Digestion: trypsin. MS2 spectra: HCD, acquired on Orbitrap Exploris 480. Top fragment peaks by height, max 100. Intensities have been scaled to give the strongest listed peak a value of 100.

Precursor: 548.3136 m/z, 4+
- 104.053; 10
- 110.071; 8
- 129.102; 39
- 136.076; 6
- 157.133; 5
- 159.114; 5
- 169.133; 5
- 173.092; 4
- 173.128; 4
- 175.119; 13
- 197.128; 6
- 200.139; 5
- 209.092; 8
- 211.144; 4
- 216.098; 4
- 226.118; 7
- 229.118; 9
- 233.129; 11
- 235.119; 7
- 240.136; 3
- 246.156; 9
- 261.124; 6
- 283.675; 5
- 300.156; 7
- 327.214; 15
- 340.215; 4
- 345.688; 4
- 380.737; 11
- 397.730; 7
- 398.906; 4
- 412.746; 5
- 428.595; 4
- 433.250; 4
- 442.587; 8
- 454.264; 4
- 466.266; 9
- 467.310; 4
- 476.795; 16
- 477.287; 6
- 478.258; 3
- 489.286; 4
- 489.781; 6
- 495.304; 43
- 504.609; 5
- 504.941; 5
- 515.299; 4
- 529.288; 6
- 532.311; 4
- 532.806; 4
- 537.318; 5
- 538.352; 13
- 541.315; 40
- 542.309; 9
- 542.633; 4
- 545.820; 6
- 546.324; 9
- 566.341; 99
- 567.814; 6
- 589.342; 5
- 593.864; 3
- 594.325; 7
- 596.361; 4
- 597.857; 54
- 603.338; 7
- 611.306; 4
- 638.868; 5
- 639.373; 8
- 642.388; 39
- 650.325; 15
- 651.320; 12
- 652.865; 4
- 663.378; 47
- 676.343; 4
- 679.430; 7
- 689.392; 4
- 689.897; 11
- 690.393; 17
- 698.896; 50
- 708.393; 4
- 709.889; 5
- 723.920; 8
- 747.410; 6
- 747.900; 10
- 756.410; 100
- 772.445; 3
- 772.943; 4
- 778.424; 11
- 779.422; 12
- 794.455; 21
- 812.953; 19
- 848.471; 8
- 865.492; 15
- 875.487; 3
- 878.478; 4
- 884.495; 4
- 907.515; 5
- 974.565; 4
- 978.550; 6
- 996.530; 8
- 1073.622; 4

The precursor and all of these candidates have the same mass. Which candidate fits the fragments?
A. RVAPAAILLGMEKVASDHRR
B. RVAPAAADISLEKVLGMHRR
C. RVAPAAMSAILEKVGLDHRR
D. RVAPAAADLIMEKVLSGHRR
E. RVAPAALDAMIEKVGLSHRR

E

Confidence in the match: firm, 99%
Fragment assignments: {"y13++": 756.410, "b6": 566.341, "y10++": 597.857, "y12++": 698.896, "y11++": 663.378, "b5": 495.304, "y9++": 541.315, "b8": 794.455, "y14++": 812.953, "y12-H2O++ M+1": 690.393, "y8++": 476.795, "b3": 327.214, "b9": 865.492, "y1": 175.119, "y12-H2O++": 689.897, "immonium M": 104.053, "y13-NH3++": 747.900, "internal LD": 229.118, "y12+++": 466.266, "y14+++": 542.309, "y11+++": 442.587, "immonium H": 110.071, "b10": 996.530, "y15++": 848.471, "b7": 679.430, "internal ALD": 300.156, "b8++": 397.730, "y13-H2O++": 747.410, "y13+++ M+1": 504.941, "y13+++": 504.609, "y7++": 412.746, "b6++": 283.675, "y10-NH3++": 589.342, "y10+++": 398.906, "y6-NH3": 708.393, "y9-NH3++": 532.806, "b7++": 340.215, "y9-H2O++": 532.311, "a5": 467.310, "b9++": 433.250, "internal APA": 240.136}